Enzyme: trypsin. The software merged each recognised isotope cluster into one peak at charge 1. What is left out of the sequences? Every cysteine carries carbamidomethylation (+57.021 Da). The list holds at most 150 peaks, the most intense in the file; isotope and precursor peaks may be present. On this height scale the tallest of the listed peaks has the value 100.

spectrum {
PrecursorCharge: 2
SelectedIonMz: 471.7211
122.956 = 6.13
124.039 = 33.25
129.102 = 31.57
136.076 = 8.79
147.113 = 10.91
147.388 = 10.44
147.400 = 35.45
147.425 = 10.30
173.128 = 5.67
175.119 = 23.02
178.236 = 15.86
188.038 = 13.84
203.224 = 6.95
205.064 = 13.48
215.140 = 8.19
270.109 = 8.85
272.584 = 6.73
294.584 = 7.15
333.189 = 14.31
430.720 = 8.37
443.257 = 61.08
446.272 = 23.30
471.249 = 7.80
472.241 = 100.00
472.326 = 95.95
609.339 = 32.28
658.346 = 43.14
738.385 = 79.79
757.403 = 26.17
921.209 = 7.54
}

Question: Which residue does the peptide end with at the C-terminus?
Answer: That is arginine (R).

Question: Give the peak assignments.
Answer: 136.076: imm(Y), 175.119: y1, 205.064: b2, 270.109: b3-CH4SO, 333.189: y3, 446.272: y4, 609.339: y5, 738.385: y6

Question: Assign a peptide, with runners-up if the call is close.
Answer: GM(ox)EYLASR
Certainty: almost certain, 99%
Alternative assignments: none close

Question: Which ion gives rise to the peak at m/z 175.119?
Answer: The ion at m/z 175.119 is y1, corresponding to the last residue (R), charge 1+.

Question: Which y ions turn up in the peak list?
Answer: y1, y3, y4, y5 and y6.

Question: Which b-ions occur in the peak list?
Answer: b2.

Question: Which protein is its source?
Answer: receptor protein-tyrosine kinase (LOC118263406, A0A9R0EAV7, Spodoptera frugiperda), residues 1045 to 1052; the same sequence is also encoded elsewhere (other genes: 7).